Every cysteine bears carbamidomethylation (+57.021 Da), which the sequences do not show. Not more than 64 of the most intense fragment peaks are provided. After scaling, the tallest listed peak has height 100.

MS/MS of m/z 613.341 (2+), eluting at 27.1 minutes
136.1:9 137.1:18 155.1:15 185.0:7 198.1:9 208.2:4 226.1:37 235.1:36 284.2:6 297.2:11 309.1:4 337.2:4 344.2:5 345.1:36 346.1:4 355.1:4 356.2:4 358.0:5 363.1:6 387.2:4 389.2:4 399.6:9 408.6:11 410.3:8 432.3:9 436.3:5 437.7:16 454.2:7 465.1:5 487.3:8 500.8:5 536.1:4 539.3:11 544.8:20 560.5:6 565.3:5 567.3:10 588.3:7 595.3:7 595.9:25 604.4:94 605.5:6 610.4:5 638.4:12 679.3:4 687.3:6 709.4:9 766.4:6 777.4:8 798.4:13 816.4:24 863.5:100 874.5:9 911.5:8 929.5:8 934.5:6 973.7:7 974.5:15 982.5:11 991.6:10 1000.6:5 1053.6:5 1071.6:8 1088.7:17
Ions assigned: y1 at 155.1 | y2 at 226.1 | y3 at 297.2 | y4 at 410.3 | y5 at 539.3 | y6 at 638.4 | y7 at 709.4 | y8 at 766.4 | y9 at 863.5 | y10 at 991.6 | y11 at 1088.7 | y11 2+ at 544.8 | b2 at 235.1 | b3 at 363.1 | b6 at 588.3 | b7 at 687.3 | b8 at 816.4 | b9 at 929.5 | b10 at 1000.6 | b11 at 1071.6 | y1-H2O at 137.1 | y2-H2O at 208.2 | y10-NH3 at 974.5 | b3-H2O at 345.1 | b8-H2O at 798.4 | b9-H2O at 911.5 | b10-H2O at 982.5 | b11-H2O at 1053.6 | y9 2+ or a4 at 432.3 | prec-H2O 2+ at 604.4
Candidate: HPQPGAVELAAK[Label:13C(6)15N(2)] (99%)
Elemental formula: C48[13C]6H88N14[15N]2O16
Matched intensity: 71%
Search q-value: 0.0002
Protein: Multifunctional protein CAD (CAD, P27708)
Protein positions: 2025-2036
Residues whose order the peaks leave open: none

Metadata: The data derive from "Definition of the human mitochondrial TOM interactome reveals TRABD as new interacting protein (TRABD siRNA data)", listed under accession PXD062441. Organism(s): Homo sapiens. Recorded for this sample: strain: HEK293 Flp-In T-REx; material: whole cell lysate; medium: SILAC DMEM high glucose with 10% dialyzed FBS; time: 72 h after siRNA transfection; silac mix: TRABD siRNA versus non-targeting siRNA. The digest was prepared with trypsin. Run on Orbitrap Ascend, fragmented with HCD. Fragment masses are of low resolution, good to about 0.5 m/z.